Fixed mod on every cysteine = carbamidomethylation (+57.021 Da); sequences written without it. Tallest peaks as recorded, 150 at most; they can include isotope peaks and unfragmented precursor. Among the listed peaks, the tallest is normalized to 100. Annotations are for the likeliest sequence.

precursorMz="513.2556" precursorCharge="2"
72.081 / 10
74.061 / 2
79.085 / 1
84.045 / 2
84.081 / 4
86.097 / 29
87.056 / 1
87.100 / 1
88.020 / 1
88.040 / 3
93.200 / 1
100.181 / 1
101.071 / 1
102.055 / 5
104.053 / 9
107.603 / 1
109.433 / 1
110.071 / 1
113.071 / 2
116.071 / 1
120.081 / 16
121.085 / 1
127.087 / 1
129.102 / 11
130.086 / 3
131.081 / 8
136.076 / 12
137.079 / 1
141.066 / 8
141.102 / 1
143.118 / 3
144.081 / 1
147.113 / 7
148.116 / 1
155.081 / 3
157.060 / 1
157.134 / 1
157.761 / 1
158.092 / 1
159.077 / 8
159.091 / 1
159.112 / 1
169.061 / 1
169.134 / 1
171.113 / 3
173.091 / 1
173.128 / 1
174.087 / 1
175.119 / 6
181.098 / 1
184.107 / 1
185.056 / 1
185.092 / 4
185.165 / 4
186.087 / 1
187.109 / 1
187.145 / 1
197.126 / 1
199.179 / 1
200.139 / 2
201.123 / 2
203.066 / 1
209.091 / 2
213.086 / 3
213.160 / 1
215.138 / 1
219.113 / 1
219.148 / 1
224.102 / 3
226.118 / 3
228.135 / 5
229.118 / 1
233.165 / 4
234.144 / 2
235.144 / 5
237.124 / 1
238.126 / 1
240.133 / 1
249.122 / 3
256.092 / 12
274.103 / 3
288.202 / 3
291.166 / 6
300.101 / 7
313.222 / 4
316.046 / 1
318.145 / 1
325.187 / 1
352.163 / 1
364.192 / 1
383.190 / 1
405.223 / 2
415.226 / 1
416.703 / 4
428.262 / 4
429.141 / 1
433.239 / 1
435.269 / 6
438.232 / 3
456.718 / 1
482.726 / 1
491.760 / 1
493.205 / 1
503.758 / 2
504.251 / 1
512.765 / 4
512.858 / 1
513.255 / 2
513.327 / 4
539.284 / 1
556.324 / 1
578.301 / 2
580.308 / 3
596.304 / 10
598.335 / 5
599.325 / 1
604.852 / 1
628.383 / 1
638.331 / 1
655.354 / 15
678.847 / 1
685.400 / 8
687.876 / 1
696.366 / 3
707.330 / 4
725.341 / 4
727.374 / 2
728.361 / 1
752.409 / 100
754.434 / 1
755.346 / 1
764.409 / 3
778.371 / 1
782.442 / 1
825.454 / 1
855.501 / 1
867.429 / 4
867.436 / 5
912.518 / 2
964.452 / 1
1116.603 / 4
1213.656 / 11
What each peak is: 175.119 y1, 288.202 y2, 435.269 y3, 598.335 y4, 655.354 y5, 752.409 y6, 867.436 y7, 159.077 b2, 274.103 b3, 158.092 y1-17, 638.331 y5-17, 141.066 b2-18, 256.092 b3-18, 131.081 a2, 504.251 precursor-18^2, 513.255 precursor^2, 127.087 int(PG-28), 155.081 int(PG), 185.056 int(SD-18), 185.092 int(DP-28), 203.066 int(SD), 213.086 int(DP), 318.145 int(PGY), 578.301 int(PGYFL), 86.097 imm. L/I, 88.040 imm. D, 120.081 imm. F, 136.076 imm. Y, 87.100 imm. L/I iso1, 121.085 imm. F iso1, 137.079 imm. Y iso1
Top candidate: ASDPGYFLR (99%)
Intensity explained: 52%; Bond coverage: 7 of 8; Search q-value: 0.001; Peptide ends: one end was not made by the enzyme; Order not shown by the fragments: A1-S2

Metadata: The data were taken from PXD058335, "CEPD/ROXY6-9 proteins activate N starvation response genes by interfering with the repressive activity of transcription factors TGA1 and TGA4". Species: Arabidopsis thaliana. Experimental condition: strain: Col-0; material: root; treatment: biotin 150 µM, 1 h; extract: streptavidin pull-down of biotinylated proteins. Proteins were subjected to digestion with trypsin. MS used: Q Exactive HF. Fragments with a clear isotope pattern were recalculated as singly charged ions.